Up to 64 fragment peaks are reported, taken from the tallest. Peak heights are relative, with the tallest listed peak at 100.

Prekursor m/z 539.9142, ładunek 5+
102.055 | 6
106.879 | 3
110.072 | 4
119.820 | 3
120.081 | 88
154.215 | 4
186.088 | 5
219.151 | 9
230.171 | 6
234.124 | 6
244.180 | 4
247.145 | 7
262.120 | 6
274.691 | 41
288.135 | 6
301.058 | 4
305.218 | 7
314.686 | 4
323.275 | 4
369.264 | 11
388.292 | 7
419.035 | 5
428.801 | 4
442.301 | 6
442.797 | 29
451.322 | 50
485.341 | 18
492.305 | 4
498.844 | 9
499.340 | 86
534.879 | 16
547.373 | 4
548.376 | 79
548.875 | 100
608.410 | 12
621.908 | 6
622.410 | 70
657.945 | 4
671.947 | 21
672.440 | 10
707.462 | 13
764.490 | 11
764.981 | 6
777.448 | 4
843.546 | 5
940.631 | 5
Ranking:
1. [+304.2071]-K[+304.2071]FLVFVANFDENDPK[+304.2071] 99%
Modified residues: a TMTpro tag on the N-terminus, a TMTpro tag on K1 and a TMTpro tag on K15 | Chemical formula: C108[13C]21H198N22[15N]6O33 | Precursor neutral mass: 2694.535 Da
What each peak is:
| m/z | ion |
|---|---|
| 102.06 | immonium E |
| 120.08 | immonium F |
| 186.09 | internal AN |
| 219.15 | internal VF-CO |
| 234.12 | internal NF-CO |
| 247.15 | internal VF |
| 262.12 | internal NF |
| 274.69 | y2++ |
| 305.22 | whole tag |
| 369.26 | b1++ |
| 442.80 | b2++ |
| 451.32 | y1 |
| 499.34 | b3++ |
| 548.38 | y2 |
| 548.88 | b4++ |
| 622.41 | b5++ |
| 671.95 | b6++ |
| 707.46 | b7++ |
| 764.49 | b8++ |
| 777.45 | y4 |

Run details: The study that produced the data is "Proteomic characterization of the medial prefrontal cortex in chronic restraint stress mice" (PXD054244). Derived from Mus musculus. The sample: material: medial prefrontal cortex. Digestion enzyme: trypsin. Spectra from Orbitrap Fusion Lumos.